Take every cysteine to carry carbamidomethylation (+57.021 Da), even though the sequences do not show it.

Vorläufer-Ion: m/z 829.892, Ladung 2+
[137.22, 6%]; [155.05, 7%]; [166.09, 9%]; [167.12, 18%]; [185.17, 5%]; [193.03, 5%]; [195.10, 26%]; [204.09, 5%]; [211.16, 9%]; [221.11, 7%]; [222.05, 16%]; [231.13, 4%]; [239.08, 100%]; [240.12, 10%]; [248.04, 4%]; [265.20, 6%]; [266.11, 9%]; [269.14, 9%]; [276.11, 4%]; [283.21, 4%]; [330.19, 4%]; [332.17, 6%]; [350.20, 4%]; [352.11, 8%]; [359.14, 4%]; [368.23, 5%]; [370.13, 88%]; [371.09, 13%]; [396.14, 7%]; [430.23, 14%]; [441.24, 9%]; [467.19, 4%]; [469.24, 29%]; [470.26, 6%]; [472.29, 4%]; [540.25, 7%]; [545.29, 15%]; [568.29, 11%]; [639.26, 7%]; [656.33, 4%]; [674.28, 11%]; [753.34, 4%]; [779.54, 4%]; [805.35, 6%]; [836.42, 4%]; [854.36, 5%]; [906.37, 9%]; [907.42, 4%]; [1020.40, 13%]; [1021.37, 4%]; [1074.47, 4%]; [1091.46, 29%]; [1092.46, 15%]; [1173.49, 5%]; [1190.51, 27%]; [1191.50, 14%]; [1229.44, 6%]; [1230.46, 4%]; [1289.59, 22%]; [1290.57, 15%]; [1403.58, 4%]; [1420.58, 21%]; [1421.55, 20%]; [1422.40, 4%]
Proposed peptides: {"THMVVANTMEDFQK[Label:13C(6)15N(2)]": "99%"}
Intensity explained: 82%
Bonds covered: 13 of 13
Protein match: Bifunctional glutamate/proline--tRNA ligase (EPRS1, P07814)
Protein positions: 1422-1435
Neutral mass: 1657.769 Da
Peak labels:
* 155.05 = y1
* 283.21 = y2
* 430.23 = y3
* 545.29 = y4
* 674.28 = y5
* 805.35 = y6
* 906.37 = y7
* 1020.40 = y8
* 1091.46 = y9
* 1190.51 = y10
* 1289.59 = y11
* 1420.58 = y12
* 779.54 = y13^2+
* 239.08 = b2
* 370.13 = b3
* 469.24 = b4
* 568.29 = b5
* 639.26 = b6
* 753.34 = b7
* 854.36 = b8
* 1229.44 = b11
* 137.22 = y1-H2O
* 265.20 = y2-H2O
* 266.11 = y2-NH3
* 656.33 = y5-H2O
* 1074.47 = y9-NH3
* 1173.49 = y10-NH3
* 1403.58 = y12-NH3
* 221.11 = b2-H2O
* 222.05 = b2-NH3
* 352.11 = b3-H2O
* 836.42 = b8-H2O
* 211.16 = a2
* 441.24 = a4
* 540.25 = a5
* 371.09 = b3 13C
* 470.26 = b4 13C
* 907.42 = y7 13C
* 1021.37 = y8 13C
* 1092.46 = y9 13C
* 1191.50 = y10 13C
* 1230.46 = b11 13C
* 1290.57 = y11 13C
* 1421.55 = y12 13C

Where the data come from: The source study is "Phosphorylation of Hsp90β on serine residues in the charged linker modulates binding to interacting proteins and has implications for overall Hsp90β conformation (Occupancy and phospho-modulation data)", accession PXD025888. Organism of origin: Homo sapiens. Spectrometer: Orbitrap Fusion. Expect fragment mass errors of up to 0.5 m/z.